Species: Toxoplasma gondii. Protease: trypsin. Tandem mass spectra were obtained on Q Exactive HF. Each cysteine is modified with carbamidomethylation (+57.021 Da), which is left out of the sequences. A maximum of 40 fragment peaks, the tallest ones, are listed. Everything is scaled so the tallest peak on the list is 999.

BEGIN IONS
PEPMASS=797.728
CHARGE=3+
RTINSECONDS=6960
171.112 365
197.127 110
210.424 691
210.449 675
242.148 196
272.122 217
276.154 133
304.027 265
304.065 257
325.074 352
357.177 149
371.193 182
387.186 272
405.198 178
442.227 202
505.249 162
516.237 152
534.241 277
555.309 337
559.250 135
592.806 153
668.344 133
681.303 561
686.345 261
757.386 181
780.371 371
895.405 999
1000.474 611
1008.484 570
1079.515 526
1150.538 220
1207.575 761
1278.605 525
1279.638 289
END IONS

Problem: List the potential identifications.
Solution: AVAEALMANELAGAALDVFEEEK
Reliability: confident, 99%

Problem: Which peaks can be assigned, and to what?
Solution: 895.405 -> y7; 1207.575 -> y11; 1000.474 -> b10; 1008.484 -> y8; 681.303 -> y5; 1079.515 -> y9; 1278.605 -> y12; 780.371 -> y6; 171.112 -> b2; 555.309 -> b6; 534.241 -> y4; 387.186 -> y3-18; 686.345 -> b7; 1150.538 -> y10; 272.122 -> internal-AEA; 442.227 -> b5; 242.148 -> b3; 371.193 -> b4; 757.386 -> b8; 405.198 -> y3; 516.237 -> y4-18; 357.177 -> internal-NEL; 668.344 -> b7-18; 276.154 -> y2

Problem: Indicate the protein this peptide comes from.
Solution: D-3-phosphoglycerate dehydrogenase (TGME49_239820, A0A125YMY9), residues 252 to 274.